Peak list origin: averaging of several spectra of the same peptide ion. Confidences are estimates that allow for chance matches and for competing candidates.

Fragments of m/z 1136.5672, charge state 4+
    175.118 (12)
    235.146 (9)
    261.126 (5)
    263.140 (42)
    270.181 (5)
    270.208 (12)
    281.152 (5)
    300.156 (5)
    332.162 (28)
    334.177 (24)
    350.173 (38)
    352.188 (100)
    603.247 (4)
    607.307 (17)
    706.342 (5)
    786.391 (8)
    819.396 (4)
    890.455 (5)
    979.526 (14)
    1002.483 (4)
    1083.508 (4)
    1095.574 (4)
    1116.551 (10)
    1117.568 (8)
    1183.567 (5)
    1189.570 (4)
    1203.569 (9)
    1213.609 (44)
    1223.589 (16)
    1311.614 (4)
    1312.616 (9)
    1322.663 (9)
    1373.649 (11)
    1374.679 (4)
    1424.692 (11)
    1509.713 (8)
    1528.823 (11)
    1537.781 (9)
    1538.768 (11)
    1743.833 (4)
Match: GFTLN[Deamidated]SN[Deamidated]EILEALQEPLTGIVSAVMVALEQC[Carbamidomethyl]PPELASDISER
Confidence in the match: possible
Other possibilities: none
Ion assignments: y1+ +R at 175.118, y6+ at 706.342, y8+ +LA at 890.455, y10+ +PE at 1116.551, y11+ +P at 1213.609, y11++ at 607.307, y12+ +C[Carbamidomethyl] at 1373.649, y15+ +LEQ at 1743.833, y9-NH3+ at 1002.483, b11-NH3+ at 1203.569, internal GIV at 270.181, y10+ isotope at 1117.568

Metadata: Source organism: Escherichia coli. The experiment used HCD for fragmentation.